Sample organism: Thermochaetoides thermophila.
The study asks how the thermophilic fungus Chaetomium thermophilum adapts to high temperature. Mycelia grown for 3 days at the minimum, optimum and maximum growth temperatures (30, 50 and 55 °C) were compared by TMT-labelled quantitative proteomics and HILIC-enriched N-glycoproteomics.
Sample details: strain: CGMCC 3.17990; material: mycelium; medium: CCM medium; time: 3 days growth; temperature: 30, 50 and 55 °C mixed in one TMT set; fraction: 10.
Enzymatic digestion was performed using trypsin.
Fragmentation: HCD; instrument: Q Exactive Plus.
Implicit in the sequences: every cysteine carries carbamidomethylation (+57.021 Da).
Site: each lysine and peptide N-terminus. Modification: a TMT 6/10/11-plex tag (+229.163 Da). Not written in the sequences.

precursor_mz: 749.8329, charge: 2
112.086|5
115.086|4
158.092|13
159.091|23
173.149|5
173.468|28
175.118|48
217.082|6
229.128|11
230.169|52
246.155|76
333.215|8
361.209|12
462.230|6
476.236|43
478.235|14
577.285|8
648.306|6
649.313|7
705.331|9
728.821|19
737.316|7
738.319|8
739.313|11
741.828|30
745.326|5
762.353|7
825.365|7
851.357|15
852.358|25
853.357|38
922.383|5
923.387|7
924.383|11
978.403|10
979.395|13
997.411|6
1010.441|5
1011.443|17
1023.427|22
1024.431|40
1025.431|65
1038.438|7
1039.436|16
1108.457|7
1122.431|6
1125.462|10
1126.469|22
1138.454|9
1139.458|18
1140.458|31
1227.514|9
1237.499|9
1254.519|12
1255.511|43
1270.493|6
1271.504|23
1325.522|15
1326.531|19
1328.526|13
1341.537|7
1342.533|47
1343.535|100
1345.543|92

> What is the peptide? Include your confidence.
MDTCNWSEAR - very high

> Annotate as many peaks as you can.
[(112.086, "immonium R-NH3"), (158.092, "y1-NH3"), (159.091, "immonium W"), (175.118, "y1"), (229.128, "y2-NH3"), (230.169, "intact tag"), (246.155, "y2"), (333.215, "a1"), (361.209, "b1"), (462.230, "y4"), (476.236, "b2"), (577.285, "b3"), (648.306, "y5"), (737.316, "b4"), (745.326, "y6-NH3"), (762.353, "y6"), (851.357, "b5"), (922.383, "y7"), (1023.427, "y8"), (1138.454, "y9")]

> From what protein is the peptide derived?
Elongation factor 1-alpha (CTHT_0012210, G0S136, Chaetomium thermophilum), residues 156 to 165.